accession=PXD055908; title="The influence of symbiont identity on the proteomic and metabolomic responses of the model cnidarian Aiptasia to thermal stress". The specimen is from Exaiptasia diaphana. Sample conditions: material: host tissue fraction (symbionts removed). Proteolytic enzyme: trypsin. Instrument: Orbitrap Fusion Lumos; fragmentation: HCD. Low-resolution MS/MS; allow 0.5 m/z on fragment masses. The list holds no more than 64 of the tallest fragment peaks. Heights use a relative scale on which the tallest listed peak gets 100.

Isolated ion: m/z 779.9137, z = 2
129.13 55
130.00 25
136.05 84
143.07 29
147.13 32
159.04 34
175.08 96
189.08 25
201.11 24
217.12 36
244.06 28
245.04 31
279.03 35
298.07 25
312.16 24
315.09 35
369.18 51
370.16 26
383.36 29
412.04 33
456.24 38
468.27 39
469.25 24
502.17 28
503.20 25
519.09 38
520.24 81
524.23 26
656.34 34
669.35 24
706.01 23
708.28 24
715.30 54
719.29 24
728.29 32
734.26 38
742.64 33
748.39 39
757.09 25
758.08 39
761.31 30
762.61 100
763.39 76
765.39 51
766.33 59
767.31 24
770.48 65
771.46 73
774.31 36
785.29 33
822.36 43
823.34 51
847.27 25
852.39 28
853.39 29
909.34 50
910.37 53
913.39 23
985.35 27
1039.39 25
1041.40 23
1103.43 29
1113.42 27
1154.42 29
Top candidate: RIE[+57.0215]SLEQQITER
Match confidence: 50%
Close rivals: [+57.0215]-RIESLEQQITER (5%)
Positional isomers that this scan does not fully resolve.
Precursor neutral mass: 1557.813 Da
Peak assignments (first sequence): 175.08 is y1+ | 129.13 is a1+ | 456.24 is b3+ | 774.31 is y6+ | 656.34 is b5+ | 785.29 is b6+ | 1103.43 is y9+ | 1154.42 is b9+ | 913.39 is b7+ | 1041.40 is b8+